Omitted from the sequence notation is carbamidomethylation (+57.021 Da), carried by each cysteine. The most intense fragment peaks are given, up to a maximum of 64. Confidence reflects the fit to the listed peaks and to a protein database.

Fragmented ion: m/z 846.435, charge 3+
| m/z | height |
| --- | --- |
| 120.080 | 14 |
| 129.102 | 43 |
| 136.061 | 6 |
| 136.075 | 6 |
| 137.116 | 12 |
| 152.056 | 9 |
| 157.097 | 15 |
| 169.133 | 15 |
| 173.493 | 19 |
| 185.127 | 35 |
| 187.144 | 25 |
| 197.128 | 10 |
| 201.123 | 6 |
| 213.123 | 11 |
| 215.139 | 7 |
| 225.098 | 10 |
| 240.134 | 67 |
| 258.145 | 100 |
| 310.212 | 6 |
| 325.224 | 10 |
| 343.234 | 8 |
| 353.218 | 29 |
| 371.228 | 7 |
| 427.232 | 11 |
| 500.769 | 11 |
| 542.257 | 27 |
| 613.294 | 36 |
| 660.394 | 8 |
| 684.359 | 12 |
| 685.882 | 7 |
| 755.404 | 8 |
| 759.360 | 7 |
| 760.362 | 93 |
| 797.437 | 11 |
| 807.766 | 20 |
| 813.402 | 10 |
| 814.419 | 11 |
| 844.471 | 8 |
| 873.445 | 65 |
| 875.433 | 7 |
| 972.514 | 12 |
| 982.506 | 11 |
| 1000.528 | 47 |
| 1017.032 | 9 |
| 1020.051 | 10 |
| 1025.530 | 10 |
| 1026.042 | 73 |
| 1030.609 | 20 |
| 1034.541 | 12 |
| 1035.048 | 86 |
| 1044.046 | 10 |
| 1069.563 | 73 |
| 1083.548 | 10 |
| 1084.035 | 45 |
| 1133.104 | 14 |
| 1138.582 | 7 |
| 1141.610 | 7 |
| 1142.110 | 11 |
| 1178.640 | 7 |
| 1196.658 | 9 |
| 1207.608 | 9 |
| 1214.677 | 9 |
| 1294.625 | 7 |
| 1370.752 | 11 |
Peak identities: 185.127 -> y1; 542.257 -> y5; 613.294 -> y6; 760.362 -> y7; 873.445 -> y8; 972.514 -> y9; 1069.563 -> y10; 1084.035 -> y19++; 157.097 -> b2; 258.145 -> b3; 371.228 -> b4; 1030.609 -> b9; 1138.582 -> y11-H3PO4; 1035.048 -> y19-H3PO4++; 1142.110 -> y21-H3PO4++; 240.134 -> b3-H2O; 353.218 -> b4-H2O; 1370.752 -> b13-H3PO4; 685.882 -> b13-H3PO4++; 129.102 -> a2; 343.234 -> a4; 169.133 -> PV-CO internal; 187.144 -> TI-CO internal; 197.128 -> PV internal; 201.123 -> VT internal; 215.139 -> TI internal; 310.212 -> PVI internal; 427.232 -> PYR[+10.0083] internal; 660.394 -> PYR[+10.0083]PK[+8.0142] internal; 120.080 -> immonium F; 136.075 -> immonium Y
First choice: GVTIPYR[+10.0083]PK[+8.0142]PSSS[+79.9663]PVIFAGGQDR[+10.0083]
Chance of being right: 75%
Alternative assignments: GVTIPYR[+10.0083]PK[+8.0142]PSS[+79.9663]SPVIFAGGQDR[+10.0083], probability 10%; GVTIPYR[+10.0083]PK[+8.0142]PS[+79.9663]SSPVIFAGGQDR[+10.0083], probability 10%
Positional isomers that this scan does not fully resolve.
Taxon: Homo sapiens

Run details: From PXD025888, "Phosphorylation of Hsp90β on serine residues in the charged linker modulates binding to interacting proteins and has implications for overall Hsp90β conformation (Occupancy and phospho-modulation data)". This sample is of Homo sapiens origin. Instrument | Orbitrap Fusion.